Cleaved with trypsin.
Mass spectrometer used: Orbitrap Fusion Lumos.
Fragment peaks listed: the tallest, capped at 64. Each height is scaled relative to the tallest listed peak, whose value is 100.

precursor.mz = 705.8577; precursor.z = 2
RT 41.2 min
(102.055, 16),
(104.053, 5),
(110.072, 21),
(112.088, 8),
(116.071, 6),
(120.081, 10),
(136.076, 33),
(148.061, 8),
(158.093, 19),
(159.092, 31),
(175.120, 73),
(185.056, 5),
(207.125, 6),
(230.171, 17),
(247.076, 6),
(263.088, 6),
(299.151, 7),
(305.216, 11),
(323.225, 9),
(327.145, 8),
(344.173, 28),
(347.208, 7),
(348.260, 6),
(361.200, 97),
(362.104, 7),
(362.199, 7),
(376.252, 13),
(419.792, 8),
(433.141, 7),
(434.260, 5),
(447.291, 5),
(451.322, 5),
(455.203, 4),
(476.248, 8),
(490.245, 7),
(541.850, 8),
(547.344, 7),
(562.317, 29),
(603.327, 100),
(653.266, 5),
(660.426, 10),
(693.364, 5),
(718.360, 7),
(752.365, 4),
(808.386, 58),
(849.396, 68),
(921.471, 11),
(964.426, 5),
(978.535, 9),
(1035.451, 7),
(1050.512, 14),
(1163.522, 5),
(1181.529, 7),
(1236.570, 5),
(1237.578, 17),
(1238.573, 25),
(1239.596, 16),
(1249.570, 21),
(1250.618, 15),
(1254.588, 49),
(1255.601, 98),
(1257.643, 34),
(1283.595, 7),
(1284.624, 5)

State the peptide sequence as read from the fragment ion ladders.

The precursor sits at m/z 705.8577 with charge 2+, so the neutral mass is 1409.701 Da.

Start at 19.018 (water plus a proton) and follow the y series from the C-terminus:
y1 175.120: +156.102 = R
y2 361.200: +186.080 = W
y3 490.245: +129.045 = E
y4 603.327: +113.082 = L/I
y5 718.360: +115.033 = D
y6 849.396: +131.036 = M
y7 964.426: +115.030 = D
y8 1035.451: +71.025 = A
Delta mass, final y ion to intact peptide (MH+): 375.26 = A with the terminal +304.21

b series, N-terminal residue first, counted from a proton (1.007):
b1 376.252: +375.245 = A with the terminal +304.21
b2 447.291: +71.039 = A
b3 562.317: +115.026 = D
b4 693.364: +131.047 = M
b5 808.386: +115.022 = D
b6 921.471: +113.085 = L/I
b7 1050.512: +129.041 = E
From the final b ion to the full peptide (MH+, water subtracted): 342.19 = maybe R + W; order not shown

Peptide match (+304.21)-AADMDLEWR; calc. mass 1409.693 Da. Telling L from I takes more than these masses.

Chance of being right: 0.99
Assigned peaks: 102.055 -> immonium E | 104.053 -> immonium M | 112.088 -> immonium R-NH3 | 158.093 -> y1-NH3 | 159.092 -> immonium W | 175.120 -> y1 | 247.076 -> internal-DM | 305.216 -> whole tag | 344.173 -> y2-NH3 | 348.260 -> a1 | 361.200 -> y2 | 362.104 -> internal-DMD | 376.252 -> b1 | 433.141 -> internal-ADMD | 447.291 -> b2 | 490.245 -> y3 | 562.317 -> b3 | 603.327 -> y4 | 693.364 -> b4 | 718.360 -> y5 | 808.386 -> b5 | 849.396 -> y6 | 921.471 -> b6 | 964.426 -> y7 | 1035.451 -> y8 | 1050.512 -> b7
Probably co-isolated: (+304.21)-ELIFEETAR/2 at m/z 706.39, with 347.208 -> y3 | 476.248 -> y4 | 547.344 -> b2 | 660.426 -> b3 | 752.365 -> y6 | 978.535 -> y8